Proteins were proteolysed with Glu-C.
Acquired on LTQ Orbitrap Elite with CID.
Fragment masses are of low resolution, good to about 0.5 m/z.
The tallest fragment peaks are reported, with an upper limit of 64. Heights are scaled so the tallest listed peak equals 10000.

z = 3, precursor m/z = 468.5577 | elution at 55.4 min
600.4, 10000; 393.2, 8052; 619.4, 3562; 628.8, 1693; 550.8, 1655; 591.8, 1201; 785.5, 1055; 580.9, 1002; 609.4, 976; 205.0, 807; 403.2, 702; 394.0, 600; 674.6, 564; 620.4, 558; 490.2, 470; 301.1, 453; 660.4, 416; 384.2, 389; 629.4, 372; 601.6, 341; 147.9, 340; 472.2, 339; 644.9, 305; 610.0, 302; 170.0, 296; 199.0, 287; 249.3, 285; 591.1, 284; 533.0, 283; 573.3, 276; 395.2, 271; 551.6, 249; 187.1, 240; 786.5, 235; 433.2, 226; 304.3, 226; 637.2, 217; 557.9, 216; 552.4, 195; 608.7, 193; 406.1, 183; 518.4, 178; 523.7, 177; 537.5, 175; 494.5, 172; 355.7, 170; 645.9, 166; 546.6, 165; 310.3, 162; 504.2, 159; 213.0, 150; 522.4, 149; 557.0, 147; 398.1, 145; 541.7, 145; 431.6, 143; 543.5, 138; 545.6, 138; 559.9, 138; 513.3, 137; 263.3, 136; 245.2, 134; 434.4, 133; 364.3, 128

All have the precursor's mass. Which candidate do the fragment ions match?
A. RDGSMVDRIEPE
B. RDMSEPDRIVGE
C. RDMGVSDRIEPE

RDMSEPDRIVGE, option B.

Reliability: firm
Annotation: 147.9 (y1+), 187.1 (y2-H2O+), 205.0 (y2+), 304.3 (y3+), 393.2 (y7++), 403.2 (b3+), 472.2 (b4-H2O+), 490.2 (b4+), 550.8 (b9++), 573.3 (y5+), 600.4 (b10++), 619.4 (b5+), 620.4 (b5+ isotope), 628.8 (b11++), 785.5 (y7+), 786.5 (y7+ isotope)